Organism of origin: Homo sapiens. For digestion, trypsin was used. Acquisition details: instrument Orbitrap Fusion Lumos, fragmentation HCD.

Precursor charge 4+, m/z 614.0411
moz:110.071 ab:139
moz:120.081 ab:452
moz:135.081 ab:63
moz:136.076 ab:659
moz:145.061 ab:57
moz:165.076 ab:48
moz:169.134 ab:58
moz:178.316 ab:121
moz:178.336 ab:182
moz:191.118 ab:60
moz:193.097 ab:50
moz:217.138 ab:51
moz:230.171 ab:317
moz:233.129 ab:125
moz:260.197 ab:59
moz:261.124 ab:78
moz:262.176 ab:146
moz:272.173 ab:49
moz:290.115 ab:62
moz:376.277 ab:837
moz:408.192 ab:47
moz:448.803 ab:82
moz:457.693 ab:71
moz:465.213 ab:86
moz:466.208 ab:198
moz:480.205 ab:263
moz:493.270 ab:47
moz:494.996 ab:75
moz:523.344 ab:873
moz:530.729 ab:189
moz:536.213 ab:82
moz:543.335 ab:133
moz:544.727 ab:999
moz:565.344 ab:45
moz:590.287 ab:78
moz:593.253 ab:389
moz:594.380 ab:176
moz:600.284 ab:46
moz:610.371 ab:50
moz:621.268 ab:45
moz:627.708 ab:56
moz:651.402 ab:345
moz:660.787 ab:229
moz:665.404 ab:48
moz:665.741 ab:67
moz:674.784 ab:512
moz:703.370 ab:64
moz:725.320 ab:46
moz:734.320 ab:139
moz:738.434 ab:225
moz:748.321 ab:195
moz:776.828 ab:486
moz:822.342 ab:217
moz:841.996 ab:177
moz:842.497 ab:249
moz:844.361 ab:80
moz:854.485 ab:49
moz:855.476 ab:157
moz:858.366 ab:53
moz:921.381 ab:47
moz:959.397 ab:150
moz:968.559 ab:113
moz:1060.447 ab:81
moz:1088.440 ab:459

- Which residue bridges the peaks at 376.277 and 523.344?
  The spacing of 147.067 matches phenylalanine (F), whose residue mass is 147.068.

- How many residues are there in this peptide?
  Number of residues: 17.

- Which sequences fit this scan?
  (tmt)-C(cam)AC(cam)SNHEPYFGYSGAFK(tmt)
Reliability: 0.99

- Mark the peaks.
  376.277 → y1
523.344 → y2
262.176 → y2^2+
594.380 → y3
651.402 → y4
738.434 → y5
621.268 → b3
822.342 → b5
959.397 → b6
480.205 → b6^2+
1088.440 → b7
544.727 → b7^2+
593.253 → b8^2+
674.784 → b9^2+
748.321 → b10^2+
776.828 → b11^2+
858.366 → b12^2+
536.213 → b7-NH3^2+
921.381 → b14-H2O^2+
1060.447 → a7
145.061 → internal SG
233.129 → internal PY-CO
261.124 → internal PY
408.192 → internal PYF
465.213 → internal PYFG
110.071 → imm(H)
120.081 → imm(F)
136.076 → imm(Y)
230.171 → tag ion

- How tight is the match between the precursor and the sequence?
  Compared with the calculated m/z (614.0409), the error amounts to +0.3 ppm.